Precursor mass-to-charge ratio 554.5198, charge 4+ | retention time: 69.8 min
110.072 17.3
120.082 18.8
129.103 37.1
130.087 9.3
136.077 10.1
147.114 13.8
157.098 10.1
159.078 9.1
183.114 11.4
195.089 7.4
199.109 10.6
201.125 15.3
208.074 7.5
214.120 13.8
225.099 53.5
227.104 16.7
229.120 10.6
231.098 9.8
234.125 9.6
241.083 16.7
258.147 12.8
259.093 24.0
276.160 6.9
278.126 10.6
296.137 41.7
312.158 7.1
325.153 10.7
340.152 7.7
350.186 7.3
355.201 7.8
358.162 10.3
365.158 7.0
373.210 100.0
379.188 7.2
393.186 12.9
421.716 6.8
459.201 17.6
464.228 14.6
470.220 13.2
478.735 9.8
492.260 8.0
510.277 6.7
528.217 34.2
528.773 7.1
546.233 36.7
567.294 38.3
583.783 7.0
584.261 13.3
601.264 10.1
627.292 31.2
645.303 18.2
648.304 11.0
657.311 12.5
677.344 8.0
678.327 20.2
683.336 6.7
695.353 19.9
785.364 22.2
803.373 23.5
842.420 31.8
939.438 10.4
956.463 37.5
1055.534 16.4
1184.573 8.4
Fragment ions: 110.072 -> Imm-H; 120.082 -> Imm-F; 129.103 -> y1-H2O; 130.087 -> y1-NH3; 136.077 -> Imm-Y; 147.114 -> y1; 157.098 -> internal GV; 159.078 -> internal TG; 183.114 -> internal VT-H2O; 195.089 -> internal GH; 199.109 -> internal PE-CO; 201.125 -> internal VT; 214.120 -> internal VN; 225.099 -> b2; 227.104 -> internal PE; 229.120 -> internal VE; 231.098 -> internal EE-CO; 241.083 -> internal EE-H2O; 258.147 -> y2-H2O; 259.093 -> internal EE; 276.160 -> y2; 278.126 -> b3-H2O; 296.137 -> b3; 340.152 -> internal VEE-H2O; 355.201 -> y3-H2O; 358.162 -> internal VEE; 373.210 -> y3; 393.186 -> b8-H2O++; 421.716 -> y7++; 459.201 -> b4; 470.220 -> y8-NH3++; 478.735 -> y8++; 492.260 -> y4-H2O; 546.233 -> b5; 567.294 -> y5; 583.783 -> y10-H2O++; 627.292 -> b6-H2O; 645.303 -> b6; 648.304 -> y11-H2O++; 657.311 -> y11++; 677.344 -> y6-H2O; 678.327 -> y6-NH3; 695.353 -> y6; 785.364 -> b8-H2O; 803.373 -> b8; 842.420 -> y7; 939.438 -> y8-NH3; 956.463 -> y8; 1055.534 -> y9; 1184.573 -> y10
Call: SHAYSVTGVEEVNFQGHPEK - firm
Elemental formula: C97H143N27O33 | Bond coverage: 16 of 19 | From protein: Calpain-8 (CAPN8, A6NHC0) | Position in protein: 261-280 | Neutral mass: 2214.050 Da

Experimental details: The biological material was derived from Homo sapiens. Digestion enzyme: trypsin. MS2 fragmentation method: HCD.